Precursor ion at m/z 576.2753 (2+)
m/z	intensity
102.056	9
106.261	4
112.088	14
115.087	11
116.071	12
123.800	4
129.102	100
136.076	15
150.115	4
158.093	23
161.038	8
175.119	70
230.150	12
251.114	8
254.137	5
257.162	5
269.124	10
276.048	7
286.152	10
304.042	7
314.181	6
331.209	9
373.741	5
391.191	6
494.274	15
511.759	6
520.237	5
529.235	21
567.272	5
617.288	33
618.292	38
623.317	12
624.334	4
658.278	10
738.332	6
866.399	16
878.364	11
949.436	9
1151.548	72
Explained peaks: {"a1": 102.056, "immonium R-NH3": 112.088, "immonium Y": 136.076, "y1-NH3": 158.093, "y1": 175.119, "y2-NH3": 257.162, "b2-NH3": 269.124, "b2": 286.152, "y3-NH3": 314.181, "y3": 331.209, "y4": 494.274, "y8^2": 511.759, "b4": 529.235, "p-H2O^2": 567.272, "y5": 623.317, "b5": 658.278, "y7": 866.399, "b7": 878.364, "p": 1151.548}
Shortlist:
* ERQDEYGVR (confident, 99%)
Modified residues: none
Elemental formula: C47H74N16O18
Calculated mass: 1150.5367 Da
Error: -0.6 ppm
Explained intensity: 54%
Bonds covered: 7 of 8
Order not fixed by the main ion series: Q3-D4

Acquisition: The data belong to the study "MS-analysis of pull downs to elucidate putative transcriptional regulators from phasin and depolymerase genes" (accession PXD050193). Sample origin: Cupriavidus necator H16. Promoter pull-down assays with crude protein extracts of a Ralstonia eutropha (Cupriavidus necator) H16-derived PHA copolymer-producing strain were used to find putative transcriptional regulators of the phasin gene phaP1 and the depolymerase genes phaZ3 and phaZ5. Extracts came from the growth phase (24 h, basal PHA) and the PHA-accumulation phase (72 h) on canola oil. The sample: strain: Re2058/pCB113 (derived from H16); material: promoter pull-down eluate from crude protein extract; medium: mineral salts medium with canola oil and urea; treatment: promoter DNA pull-down. The protein sample was treated with trypsin for digestion. The mass spectrometer was Q Exactive HF. The software merged each recognised isotope cluster into one peak at charge 1.